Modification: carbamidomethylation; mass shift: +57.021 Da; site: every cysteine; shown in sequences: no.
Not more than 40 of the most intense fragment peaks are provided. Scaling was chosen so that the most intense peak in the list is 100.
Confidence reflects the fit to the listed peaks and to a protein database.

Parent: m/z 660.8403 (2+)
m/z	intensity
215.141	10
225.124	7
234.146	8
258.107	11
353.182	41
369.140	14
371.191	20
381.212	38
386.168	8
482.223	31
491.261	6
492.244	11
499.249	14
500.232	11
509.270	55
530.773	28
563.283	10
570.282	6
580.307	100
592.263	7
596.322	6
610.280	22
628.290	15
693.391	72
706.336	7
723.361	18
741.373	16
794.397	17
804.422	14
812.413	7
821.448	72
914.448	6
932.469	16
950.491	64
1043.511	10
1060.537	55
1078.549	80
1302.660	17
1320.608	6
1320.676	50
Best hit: ELQEQLAQFSK
Estimated probability: 99%
Formula: C58H93N15O20
Monoisotopic mass: 1319.6721 Da
Error: -4.6 ppm
Backbone bonds with an ion: 9 of 10
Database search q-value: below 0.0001
Source protein: Tetratricopeptide repeat protein (Amuc_1443, B2UKZ2)
Neutral mass: 1319.666 Da
Residues the ladder does not order: S10-K11
Interpreted peaks:
m/z 580.307: y5
m/z 1078.549: y9
m/z 821.448: y7
m/z 693.391: y6
m/z 950.491: y8
m/z 1060.537: y9-H2O
m/z 509.270: y4
m/z 1320.676: parent
m/z 353.182: b3-H2O
m/z 381.212: y3
m/z 482.223: b4-H2O
m/z 530.773: y9-H2O²⁺
m/z 610.280: b5-H2O
m/z 371.191: b3
m/z 723.361: b6-H2O
m/z 794.397: b7-H2O
m/z 741.373: b6
m/z 628.290: b5
m/z 804.422: y7-NH3
m/z 499.249: LQEQ internal
m/z 492.244: y4-NH3
m/z 500.232: b4
m/z 258.107: QE internal
m/z 215.141: a2
m/z 563.283: y5-NH3
m/z 234.146: y2
m/z 386.168: QEQ internal
m/z 812.413: b7
m/z 225.124: b2-H2O
m/z 491.261: y4-H2O
m/z 596.322: y10²⁺

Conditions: Taxonomy: Akkermansia muciniphila ATCC BAA-835. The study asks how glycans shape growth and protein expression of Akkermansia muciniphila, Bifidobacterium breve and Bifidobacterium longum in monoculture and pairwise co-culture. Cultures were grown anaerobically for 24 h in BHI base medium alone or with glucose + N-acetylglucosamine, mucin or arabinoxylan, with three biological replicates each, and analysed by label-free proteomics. Experimental condition: strain: ATCC BAA-835; treatment: monoculture; medium: BHI base medium; material: cell pellet; time: 24 h. Digest: trypsin. Data acquired on timsTOF Pro.